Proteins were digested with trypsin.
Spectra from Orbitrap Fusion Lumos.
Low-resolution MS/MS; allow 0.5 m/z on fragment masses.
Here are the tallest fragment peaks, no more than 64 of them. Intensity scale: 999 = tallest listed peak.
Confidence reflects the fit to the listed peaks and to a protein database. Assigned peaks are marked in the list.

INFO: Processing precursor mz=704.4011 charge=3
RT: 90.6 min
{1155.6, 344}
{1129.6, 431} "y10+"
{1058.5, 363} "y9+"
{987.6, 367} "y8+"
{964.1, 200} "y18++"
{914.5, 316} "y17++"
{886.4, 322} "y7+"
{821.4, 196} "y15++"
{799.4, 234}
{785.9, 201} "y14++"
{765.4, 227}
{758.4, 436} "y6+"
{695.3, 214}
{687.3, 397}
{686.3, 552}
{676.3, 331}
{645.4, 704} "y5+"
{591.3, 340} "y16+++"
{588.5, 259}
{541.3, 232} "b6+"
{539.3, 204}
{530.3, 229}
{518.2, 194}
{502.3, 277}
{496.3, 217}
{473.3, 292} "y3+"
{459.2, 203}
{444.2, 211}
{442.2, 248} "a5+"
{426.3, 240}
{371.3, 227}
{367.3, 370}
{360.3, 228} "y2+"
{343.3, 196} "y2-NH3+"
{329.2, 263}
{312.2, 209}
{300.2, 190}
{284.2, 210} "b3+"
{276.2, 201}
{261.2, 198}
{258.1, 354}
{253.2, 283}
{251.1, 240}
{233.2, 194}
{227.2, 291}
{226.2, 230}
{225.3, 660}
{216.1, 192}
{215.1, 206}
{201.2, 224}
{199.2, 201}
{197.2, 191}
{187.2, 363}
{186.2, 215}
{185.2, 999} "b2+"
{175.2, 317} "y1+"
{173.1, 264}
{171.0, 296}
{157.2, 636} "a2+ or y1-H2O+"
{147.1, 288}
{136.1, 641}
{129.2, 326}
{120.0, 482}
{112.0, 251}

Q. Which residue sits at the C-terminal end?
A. The residue is arginine (R).

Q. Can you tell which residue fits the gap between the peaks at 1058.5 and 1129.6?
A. Here the gap is 71.1, a match for alanine (A) with its residue mass of 71.0.

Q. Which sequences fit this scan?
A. LAVGEALTNIAATQIGDIK(+57.02)R
Assignment confidence: good

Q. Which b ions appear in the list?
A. b2, b3 and b6.